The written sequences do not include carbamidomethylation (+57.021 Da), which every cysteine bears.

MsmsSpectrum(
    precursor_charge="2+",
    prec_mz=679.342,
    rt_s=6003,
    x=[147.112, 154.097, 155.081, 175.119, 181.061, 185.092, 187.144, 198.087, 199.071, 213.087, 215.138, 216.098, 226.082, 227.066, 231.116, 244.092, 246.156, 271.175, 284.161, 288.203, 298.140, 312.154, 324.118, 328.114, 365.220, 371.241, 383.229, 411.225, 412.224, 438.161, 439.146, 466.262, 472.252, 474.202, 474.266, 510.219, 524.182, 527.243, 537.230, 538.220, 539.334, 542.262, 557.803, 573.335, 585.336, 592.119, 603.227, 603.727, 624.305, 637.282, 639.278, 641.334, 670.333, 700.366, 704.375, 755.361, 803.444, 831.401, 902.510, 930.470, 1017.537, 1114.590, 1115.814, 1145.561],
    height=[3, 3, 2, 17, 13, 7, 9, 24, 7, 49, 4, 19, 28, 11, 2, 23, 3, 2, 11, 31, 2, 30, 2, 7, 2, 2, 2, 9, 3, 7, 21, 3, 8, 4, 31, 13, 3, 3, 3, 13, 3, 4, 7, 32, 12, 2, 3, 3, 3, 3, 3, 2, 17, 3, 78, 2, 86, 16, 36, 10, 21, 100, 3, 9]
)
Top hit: QDPDVVMVGEIR
Probability correct: 99%
Share of listed intensity explained: 77%
Backbone bonds with an ion: 9 of 11
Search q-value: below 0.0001
Explained peaks: 175.119 is y1 | 185.092 is int DP-CO | 213.087 is int DP | 216.098 is a2 | 226.082 is b2-H2O | 227.066 is b2-NH3 | 231.116 is int VM | 244.092 is b2 | 271.175 is y2-NH3 | 288.203 is y2 | 312.154 is int PDV | 324.118 is b3-NH3 | 328.114 is int DPD | 411.225 is int PDVV | 438.161 is b4-H2O | 439.146 is b4-NH3 | 474.266 is y4 | 537.230 is b5-H2O | 542.262 is int PDVVM | 557.803 is y10++ | 573.335 is y5 | 637.282 is b6-NH3 | 641.334 is int PDVVMV | 670.333 is precursor-H2O++ | 704.375 is y6 | 803.444 is y7 | 902.510 is y8 | 1017.537 is y9 | 1114.590 is y10

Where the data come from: Whole cell extracts or sucrose-gradient fractions digested with LysC/trypsin (iST PreOmics kit); nano-LC C18 with DMSO/formic acid gradients; data-dependent positive mode on Q Exactive (HCD) or LTQ Orbitrap Velos (CID); MaxQuant label-free quantification. The sample: organism: Bdellovibrio bacteriovorus; material: cells; extract: whole cell extract; method: Q Exactive, HCD, 120 min gradient. Enzyme used for proteolysis: trypsin. Fragmentation used: HCD.